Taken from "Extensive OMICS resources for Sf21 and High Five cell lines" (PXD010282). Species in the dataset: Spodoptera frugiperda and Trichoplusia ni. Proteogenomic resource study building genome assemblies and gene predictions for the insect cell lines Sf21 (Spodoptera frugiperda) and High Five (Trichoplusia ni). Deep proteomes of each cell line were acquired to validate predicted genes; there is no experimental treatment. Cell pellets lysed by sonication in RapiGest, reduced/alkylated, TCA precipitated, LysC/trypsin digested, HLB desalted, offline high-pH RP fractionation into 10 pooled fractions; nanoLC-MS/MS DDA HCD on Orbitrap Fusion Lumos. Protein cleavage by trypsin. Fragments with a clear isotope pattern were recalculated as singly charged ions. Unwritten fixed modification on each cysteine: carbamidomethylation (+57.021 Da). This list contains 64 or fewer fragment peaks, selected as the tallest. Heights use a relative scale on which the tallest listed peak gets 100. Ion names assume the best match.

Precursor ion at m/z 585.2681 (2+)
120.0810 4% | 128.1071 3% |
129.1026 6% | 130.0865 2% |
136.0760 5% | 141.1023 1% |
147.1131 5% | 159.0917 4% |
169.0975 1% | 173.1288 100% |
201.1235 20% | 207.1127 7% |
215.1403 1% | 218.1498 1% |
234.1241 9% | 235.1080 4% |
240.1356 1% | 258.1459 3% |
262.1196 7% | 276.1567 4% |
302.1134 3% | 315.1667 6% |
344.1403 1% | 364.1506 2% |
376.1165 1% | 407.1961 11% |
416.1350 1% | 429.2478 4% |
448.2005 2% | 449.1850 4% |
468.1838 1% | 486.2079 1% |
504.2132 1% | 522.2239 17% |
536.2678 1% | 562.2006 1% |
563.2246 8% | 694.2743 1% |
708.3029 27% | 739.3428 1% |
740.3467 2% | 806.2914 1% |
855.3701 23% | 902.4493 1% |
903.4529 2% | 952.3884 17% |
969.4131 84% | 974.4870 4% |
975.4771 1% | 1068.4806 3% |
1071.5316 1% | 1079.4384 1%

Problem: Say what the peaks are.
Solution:
147.1131	y1
276.1567	y2
407.1961	y3
522.2239	y4
708.3029	y5
855.3701	y6
969.4131	y7
1068.4806	y8
201.1235	b2
315.1667	b3
129.1026	y1-H2O
130.0865	y1-NH3
258.1459	y2-H2O
504.2132	y4-H2O
952.3884	y7-NH3
173.1288	a2
234.1241	internal-NF-CO
262.1196	internal-NF
302.1134	internal-WD
376.1165	internal-DME
448.2005	internal-NFW
449.1850	internal-FWD
562.2006	internal-WDME
563.2246	internal-NFWD
120.0810	Imm-F
159.0917	Imm-W

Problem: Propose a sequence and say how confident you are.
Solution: TVNFWDMEK
Confidence: confident, 99%
Could also be: none

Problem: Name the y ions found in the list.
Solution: y1, y2, y3, y4, y5, y6, y7 and y8.

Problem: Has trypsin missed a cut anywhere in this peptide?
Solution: No missed cleavages.

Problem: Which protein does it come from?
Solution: Katanin p80 WD40 repeat-containing subunit B1 (LOC118273385, A0A9R0DMX9, Spodoptera frugiperda), residues 209 to 217; it is shared, with other genes numbering 2.

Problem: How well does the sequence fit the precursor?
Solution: Calculation gives m/z 585.2684, hence an error of -0.6 ppm.